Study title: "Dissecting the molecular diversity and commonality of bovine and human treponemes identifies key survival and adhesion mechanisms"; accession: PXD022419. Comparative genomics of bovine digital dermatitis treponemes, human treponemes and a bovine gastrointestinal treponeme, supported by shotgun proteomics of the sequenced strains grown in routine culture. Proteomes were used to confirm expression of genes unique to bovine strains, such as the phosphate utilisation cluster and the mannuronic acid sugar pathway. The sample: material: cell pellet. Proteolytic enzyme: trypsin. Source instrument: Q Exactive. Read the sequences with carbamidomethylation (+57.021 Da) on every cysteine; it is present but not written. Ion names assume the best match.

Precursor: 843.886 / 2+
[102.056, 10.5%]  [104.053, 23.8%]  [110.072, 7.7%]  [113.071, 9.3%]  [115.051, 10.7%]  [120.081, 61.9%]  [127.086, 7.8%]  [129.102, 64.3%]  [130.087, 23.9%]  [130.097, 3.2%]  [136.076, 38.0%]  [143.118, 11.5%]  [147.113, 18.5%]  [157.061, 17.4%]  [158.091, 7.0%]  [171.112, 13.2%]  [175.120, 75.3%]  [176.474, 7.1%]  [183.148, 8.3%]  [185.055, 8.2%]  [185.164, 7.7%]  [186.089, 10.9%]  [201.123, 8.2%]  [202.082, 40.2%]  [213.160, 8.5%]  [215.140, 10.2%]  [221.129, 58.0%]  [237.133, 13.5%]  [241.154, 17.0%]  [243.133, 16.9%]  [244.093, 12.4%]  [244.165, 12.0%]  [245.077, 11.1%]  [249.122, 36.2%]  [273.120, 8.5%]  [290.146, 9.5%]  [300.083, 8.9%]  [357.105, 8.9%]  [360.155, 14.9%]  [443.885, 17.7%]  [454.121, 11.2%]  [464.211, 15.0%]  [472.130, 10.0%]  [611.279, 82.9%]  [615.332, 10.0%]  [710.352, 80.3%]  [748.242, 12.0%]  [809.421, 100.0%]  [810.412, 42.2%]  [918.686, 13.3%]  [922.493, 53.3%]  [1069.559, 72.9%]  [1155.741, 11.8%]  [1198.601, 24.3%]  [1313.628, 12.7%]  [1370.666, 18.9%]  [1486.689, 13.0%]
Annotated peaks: 102.056 = E immonium, 120.081 = F immonium, 158.091 = y1-NH3, 175.120 = y1, 185.055 = b2-NH3, 185.164 = IV-CO internal, 202.082 = b2, 213.160 = IV internal, 245.077 = DE internal, 273.120 = y2-NH3, 290.146 = y2, 300.083 = b3-NH3, 357.105 = b4-NH3, 360.155 = y3-NH3, 464.211 = y4, 472.130 = b5-NH3, 611.279 = y5, 710.352 = y6, 748.242 = b7-NH3, 809.421 = y7, 922.493 = y8, 1069.559 = y9, 1198.601 = y10, 1313.628 = y11, 1370.666 = y12
Interpretation: SNDGDEFIVVFSSDR
Confidence: 0.99
Modifications: none
Formula: C72H107N19O28
Monoisotopic mass: 1685.7533 Da
Matched intensity: 57%
Bonds covered: 12 of 14
Precursor neutral mass: 1685.757 Da
Peptide ends: one end was not made by the enzyme
Residues the ladder does not order: S1-N2